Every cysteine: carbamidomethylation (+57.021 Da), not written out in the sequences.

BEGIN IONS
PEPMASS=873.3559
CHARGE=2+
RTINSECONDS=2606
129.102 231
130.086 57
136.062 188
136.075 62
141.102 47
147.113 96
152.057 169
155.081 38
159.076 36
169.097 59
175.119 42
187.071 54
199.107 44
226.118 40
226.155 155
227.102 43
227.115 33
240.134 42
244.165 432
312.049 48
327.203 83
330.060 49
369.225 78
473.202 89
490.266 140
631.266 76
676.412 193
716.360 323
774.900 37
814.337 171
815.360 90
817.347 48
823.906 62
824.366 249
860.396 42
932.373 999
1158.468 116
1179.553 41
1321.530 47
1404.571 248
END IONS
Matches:
1. SREEEWDPEYT(+79.97)PK [99%]
Calculated mass: 1744.6982 Da; Mass error: -0.5 ppm; Share of listed intensity explained: 72%; Bond coverage: 7 of 12; Protein's organism: Mus musculus; Order not shown by the fragments: S1-E5, P8-E9
Annotation: 129.102 (y1-18); 130.086 (y1-17); 136.075 (Imm-Y); 147.113 (y1); 199.107 (internal-PE-28); 226.155 (y2-18); 227.102 (internal-PE); 227.115 (b2-17); 244.165 (y2); 327.203 (y3-98); 490.266 (y4-98); 631.266 (b5); 716.360 (y6-98); 814.337 (y6); 817.347 (b6); 824.366 (p-98^2+); 932.373 (b7); 1158.468 (b9); 1321.530 (b10); 1404.571 (b11-98)

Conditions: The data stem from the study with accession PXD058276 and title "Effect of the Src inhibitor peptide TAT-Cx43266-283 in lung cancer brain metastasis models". The biological material was derived from Mus musculus. The study tests whether the Src inhibitor peptide TAT-Cx43266-283 acts against lung cancer brain metastasis, using cancer stem cells from the murine LLC lung cancer line in vitro and as intracranial implants in immunocompetent mice. Phosphoproteomics of cells or brain tumour tissue was used to find signalling pathways changed by the peptide. Sample details: extract: phosphopeptides (titanium dioxide enrichment). The peptides come from proteins digested with trypsin. Spectra were acquired on Q Exactive.